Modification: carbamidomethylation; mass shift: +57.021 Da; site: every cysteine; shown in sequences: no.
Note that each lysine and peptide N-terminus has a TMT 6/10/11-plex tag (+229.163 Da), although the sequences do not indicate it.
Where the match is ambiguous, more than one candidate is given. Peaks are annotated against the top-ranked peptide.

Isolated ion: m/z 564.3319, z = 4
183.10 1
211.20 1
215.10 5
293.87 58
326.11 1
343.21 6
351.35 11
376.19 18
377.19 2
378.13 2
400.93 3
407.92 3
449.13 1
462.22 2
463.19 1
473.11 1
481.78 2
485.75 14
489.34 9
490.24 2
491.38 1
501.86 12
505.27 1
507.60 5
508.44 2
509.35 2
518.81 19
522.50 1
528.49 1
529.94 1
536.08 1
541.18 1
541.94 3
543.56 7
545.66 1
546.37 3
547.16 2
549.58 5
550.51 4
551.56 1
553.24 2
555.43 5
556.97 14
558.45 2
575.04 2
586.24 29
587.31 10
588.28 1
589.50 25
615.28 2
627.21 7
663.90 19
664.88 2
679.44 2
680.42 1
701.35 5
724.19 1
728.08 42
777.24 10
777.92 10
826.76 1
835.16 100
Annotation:
* 376.19 = y(1)
* 489.34 = y(2)
* 586.24 = y(3)
* 293.87 = y(3)(2+)
* 518.81 = y(11)(3+)
* 541.94 = b(8)(2+)
* 663.90 = b(10)(2+)
* 728.08 = b(11)(2+)
* 835.16 = b(13)(2+)
* 351.35 = y(4)(2+) or b(5)(2+)
* 777.24 = y(11)(2+) or b(12)(2+)
* 377.19 = y(1) 13C
* 490.24 = y(2) 13C
* 587.31 = y(3) 13C
Interpretation: SVATLLMHMLQVDPLK
Match confidence: 0.99
Competing matches: none found
Calculated mass: 2253.2995 Da
Mass error: -0.4 ppm
Protein's organism: Mus musculus
Precursor neutral mass: 2253.298 Da
Residues whose order the peaks leave open: S1-L5, L6-H8, M9-L10, V12-D13

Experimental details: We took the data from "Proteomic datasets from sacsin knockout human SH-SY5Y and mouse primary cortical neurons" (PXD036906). The material is from Mus musculus. Protease: trypsin. The experiment used CID for fragmentation. MS2 resolution: low (0.5 m/z tolerance).